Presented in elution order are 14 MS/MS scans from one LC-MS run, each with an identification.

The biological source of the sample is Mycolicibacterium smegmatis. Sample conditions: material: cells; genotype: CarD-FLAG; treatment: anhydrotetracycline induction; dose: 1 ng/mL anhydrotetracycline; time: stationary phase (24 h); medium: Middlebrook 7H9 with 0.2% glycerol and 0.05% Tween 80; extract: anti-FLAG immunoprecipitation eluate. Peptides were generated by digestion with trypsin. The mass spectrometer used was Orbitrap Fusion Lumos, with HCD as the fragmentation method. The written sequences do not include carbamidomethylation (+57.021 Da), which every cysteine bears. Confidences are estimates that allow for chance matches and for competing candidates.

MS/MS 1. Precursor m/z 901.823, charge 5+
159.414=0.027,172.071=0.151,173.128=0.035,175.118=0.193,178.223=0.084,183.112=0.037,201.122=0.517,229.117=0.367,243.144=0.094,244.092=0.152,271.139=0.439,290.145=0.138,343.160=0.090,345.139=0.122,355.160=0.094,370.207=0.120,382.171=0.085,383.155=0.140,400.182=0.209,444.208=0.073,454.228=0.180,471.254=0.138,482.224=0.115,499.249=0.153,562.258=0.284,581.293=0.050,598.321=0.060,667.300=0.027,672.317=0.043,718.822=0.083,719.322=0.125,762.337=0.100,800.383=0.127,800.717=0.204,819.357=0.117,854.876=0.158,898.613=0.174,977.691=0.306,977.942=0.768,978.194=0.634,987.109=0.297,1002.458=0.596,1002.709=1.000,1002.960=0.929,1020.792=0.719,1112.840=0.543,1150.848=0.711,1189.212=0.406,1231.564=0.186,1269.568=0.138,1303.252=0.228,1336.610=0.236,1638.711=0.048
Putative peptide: VENGVVTDQIDYLTADEEDRHVVAQANSPTDENGRFTEDR
Probability correct: 0.90
Alternatives: nothing close
Ion assignments:
y1 175.118
a2 201.122
b2 229.117
int. NGV 271.139
y2 290.145
b3 343.160
int. TDQ 345.139
int. NGVV 370.207
b4-H2O 382.171
b4-NH3 383.155
b4 400.182
int. VTDQ 444.208
a5 471.254
b5-NH3 482.224
b5 499.249
y9++ 562.258
b6-NH3 581.293
b6 598.321
y5 667.300
y12++ 718.822
y12++ M+1 719.322
y13++ 762.337
y21+++ 800.383
y21+++ M+1 800.717
y14++ 819.357
y15++ 854.876
y30+++ 1150.848
y33+++ 1269.568
y34+++ 1303.252

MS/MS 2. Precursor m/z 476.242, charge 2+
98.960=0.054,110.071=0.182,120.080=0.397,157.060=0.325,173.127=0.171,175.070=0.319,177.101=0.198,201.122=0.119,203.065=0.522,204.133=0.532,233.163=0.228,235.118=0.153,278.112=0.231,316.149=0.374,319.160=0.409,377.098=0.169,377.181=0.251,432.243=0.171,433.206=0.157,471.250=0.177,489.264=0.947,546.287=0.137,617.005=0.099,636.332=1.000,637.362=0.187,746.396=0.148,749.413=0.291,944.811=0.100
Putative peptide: SDLFGLDGK
Probability correct: 0.99
Alternatives: nothing close
Ion assignments:
imm. F 120.080
a2 175.070
b2 203.065
y2 204.133
b3 316.149
y3 319.160
y4 432.243
int. DLFG 433.206
y5-H2O 471.250
y5 489.264
y6 636.332
y7 749.413

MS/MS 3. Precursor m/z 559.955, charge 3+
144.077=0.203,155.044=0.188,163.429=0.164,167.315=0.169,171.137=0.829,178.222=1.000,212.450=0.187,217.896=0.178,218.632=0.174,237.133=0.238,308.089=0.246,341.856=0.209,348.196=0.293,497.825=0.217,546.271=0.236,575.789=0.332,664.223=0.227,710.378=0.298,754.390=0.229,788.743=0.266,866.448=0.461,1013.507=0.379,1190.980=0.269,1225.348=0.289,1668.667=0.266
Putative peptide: GNSGIVHFNGPFLYR
Probability correct: 0.90
Alternatives: nothing close
Ion assignments:
a2 144.077
b2-NH3 155.044
y5++ 348.196
y9++ 575.789
y12++ 710.378
y7 866.448
y8 1013.507

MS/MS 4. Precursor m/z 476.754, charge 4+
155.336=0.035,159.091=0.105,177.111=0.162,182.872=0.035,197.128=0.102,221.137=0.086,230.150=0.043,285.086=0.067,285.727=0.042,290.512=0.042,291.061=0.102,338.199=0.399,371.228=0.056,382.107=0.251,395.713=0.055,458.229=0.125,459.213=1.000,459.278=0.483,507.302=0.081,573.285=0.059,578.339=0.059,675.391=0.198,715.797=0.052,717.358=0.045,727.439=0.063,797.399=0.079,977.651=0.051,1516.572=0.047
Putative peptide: EITKIDDLWDPAFKGR
Probability correct: 0.90
Alternatives: nothing close
Ion assignments:
imm. W 159.091
y6++ 338.199
y7++ 395.713
y4 507.302
y5 578.339
y6 675.391
b7-H2O 797.399

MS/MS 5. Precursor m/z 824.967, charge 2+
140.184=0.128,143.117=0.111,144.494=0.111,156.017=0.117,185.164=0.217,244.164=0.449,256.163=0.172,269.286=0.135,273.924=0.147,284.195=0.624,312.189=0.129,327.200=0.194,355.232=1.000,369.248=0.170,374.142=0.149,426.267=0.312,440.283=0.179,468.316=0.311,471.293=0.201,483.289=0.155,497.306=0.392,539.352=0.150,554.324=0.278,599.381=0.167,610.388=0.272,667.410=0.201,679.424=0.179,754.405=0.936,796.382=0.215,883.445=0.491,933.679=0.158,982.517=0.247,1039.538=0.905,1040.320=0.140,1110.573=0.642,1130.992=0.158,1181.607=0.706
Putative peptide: AVLAIAAGVEGPENLPK
Probability correct: 0.99
Alternatives: nothing close
Ion assignments:
a2 143.117
y2 244.164
int. AIA 256.163
b3 284.195
int. AIAA 327.200
b4 355.232
int. LAIA 369.248
b5 468.316
y4 471.293
b6 539.352
b7 610.388
b8 667.410
y7 754.405
y8 883.445
y9 982.517
y10 1039.538
y11 1110.573
y12 1181.607

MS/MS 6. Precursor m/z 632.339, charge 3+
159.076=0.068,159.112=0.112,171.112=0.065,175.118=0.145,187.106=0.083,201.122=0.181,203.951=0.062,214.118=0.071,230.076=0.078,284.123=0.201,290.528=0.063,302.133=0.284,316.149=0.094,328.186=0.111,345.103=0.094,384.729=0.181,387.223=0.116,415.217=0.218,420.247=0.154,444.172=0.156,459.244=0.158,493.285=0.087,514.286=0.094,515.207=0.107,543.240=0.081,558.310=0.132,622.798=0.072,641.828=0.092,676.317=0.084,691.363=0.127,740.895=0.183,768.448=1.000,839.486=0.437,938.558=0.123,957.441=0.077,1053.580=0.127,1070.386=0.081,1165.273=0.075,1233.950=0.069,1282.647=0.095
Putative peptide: VSDIVVNDDVAPIVFHR
Probability correct: 0.99
Alternatives: nothing close
Ion assignments:
a2 159.112
int. VA 171.112
y1 175.118
b2 187.106
int. VN 214.118
int. ND 230.076
b3-H2O 284.123
b3 302.133
int. SDI 316.149
int. DIV 328.186
int. NDD 345.103
y6++ 384.729
a4 387.223
b4 415.217
y7++ 420.247
int. VNDD 444.172
y3 459.244
b5 514.286
y4 558.310
y11++ 641.828
y12++ 691.363
y13++ 740.895
y6 768.448
y7 839.486
y8 938.558
b9 957.441
y9 1053.580
y11 1282.647

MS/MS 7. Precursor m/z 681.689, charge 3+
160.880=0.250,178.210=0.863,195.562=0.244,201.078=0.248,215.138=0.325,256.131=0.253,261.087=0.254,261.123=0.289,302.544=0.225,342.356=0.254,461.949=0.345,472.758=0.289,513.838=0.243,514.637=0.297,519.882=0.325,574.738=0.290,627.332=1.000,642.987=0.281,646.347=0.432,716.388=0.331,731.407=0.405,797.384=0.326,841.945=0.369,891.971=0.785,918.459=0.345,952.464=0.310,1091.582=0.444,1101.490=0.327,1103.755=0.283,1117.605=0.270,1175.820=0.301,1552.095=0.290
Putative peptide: YPTGYGVTLFNALQDKGAK
Probability correct: 0.90
Alternatives: nothing close
Ion assignments:
b2 261.123
y9++ 472.758
y18+++ 627.332
y6 646.347
y14++ 731.407
y17++ 891.971
b9 952.464
y10 1091.582

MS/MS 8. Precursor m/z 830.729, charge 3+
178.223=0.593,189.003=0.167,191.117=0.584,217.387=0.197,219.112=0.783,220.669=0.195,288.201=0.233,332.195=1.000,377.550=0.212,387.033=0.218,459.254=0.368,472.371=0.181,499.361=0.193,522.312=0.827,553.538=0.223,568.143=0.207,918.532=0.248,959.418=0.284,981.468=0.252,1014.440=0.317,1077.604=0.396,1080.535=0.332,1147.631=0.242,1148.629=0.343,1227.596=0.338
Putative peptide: AFLLQGGDCAETFVDNTEPHIR
Probability correct: 0.90
Alternatives: nothing close
Ion assignments:
a2 191.117
b2 219.112
y2 288.201
b3 332.195
y4 522.312
y17++ 959.418
y8 981.468
y18-H2O++ 1014.440
y9 1080.535
y10 1227.596

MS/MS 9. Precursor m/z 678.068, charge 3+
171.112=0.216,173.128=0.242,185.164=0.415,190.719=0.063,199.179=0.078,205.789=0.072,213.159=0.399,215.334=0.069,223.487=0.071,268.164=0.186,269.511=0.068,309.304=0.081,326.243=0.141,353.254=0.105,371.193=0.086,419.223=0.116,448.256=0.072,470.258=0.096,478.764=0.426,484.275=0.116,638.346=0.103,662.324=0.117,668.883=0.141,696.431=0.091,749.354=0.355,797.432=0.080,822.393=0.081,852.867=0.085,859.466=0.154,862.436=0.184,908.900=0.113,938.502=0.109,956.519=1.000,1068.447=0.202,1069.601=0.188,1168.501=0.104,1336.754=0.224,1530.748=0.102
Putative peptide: VILLDAAPAVLPPMGEKLGK
Probability correct: 0.90
Alternatives: nothing close
Ion assignments:
int. AV 171.112
a2 185.164
b2 213.159
int. PAV 268.164
b3 326.243
int. LDAA 371.193
y9++ 478.764
y13++ 668.883
b7 696.431
y16++ 797.432
y8 859.466
y9-H2O 938.502
y9 956.519
y10 1069.601
y13 1336.754

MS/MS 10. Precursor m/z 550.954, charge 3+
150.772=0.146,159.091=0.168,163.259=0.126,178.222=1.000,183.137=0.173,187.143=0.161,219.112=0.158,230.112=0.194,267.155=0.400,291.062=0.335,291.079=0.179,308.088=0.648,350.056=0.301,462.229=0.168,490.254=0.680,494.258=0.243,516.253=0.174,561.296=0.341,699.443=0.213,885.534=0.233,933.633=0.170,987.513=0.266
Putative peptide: AFAFQVPDTLVDTAR
Probability correct: 0.90
Alternatives: nothing close
Ion assignments:
b2 219.112
y4 462.229
y9++ 494.258
y5 561.296
y9 987.513

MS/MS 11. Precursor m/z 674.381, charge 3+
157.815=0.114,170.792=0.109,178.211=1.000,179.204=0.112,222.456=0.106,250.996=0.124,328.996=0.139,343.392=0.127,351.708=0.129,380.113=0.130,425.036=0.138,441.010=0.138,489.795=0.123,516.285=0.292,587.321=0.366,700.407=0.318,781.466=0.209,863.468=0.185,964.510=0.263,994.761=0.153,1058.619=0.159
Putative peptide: RIGAVGAVGYLTYLAGNAVR
Probability correct: 0.90
Alternatives: nothing close
Ion assignments:
y5 516.285
y6 587.321
y7 700.407
b9 781.466
y8 863.468
y9 964.510

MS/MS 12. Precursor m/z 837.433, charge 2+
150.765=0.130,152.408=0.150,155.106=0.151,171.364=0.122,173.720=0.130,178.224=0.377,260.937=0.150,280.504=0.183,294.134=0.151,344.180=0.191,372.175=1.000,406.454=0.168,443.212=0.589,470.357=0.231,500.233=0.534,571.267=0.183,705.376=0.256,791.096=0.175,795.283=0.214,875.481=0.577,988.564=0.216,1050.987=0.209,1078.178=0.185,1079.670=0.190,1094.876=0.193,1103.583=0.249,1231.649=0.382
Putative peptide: (+42.01)-TDLAGADLGLTDAGLTK
Probability correct: 0.90
Alternatives: nothing close
Ion assignments:
a3 344.180
b3 372.175
b4 443.212
b5 500.233
b6 571.267
y7 705.376
y9 875.481
y10 988.564
y11 1103.583
y13 1231.649

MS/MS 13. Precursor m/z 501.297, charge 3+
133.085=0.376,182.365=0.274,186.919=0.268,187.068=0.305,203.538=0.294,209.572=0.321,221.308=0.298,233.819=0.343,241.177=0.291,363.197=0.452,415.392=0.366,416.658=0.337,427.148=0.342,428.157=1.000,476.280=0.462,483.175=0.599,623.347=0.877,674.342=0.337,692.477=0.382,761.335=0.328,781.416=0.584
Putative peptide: QLVPLAVSAFLTSR
Probability correct: 0.90
Alternatives: nothing close
Ion assignments:
y3 363.197
y4 476.280
y5 623.347
y7 781.416

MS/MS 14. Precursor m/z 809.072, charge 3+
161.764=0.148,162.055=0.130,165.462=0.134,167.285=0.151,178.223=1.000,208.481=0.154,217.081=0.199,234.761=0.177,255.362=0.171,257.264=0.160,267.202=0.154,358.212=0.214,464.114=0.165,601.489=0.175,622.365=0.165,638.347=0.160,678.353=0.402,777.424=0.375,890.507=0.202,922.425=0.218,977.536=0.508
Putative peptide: SEGQPFLYPDNSLSLVENFLR
Probability correct: 0.90
Alternatives: nothing close
Ion assignments:
b2 217.081
int. PFL 358.212
y5 678.353
y6 777.424
y7 890.507
b8 922.425
y8 977.536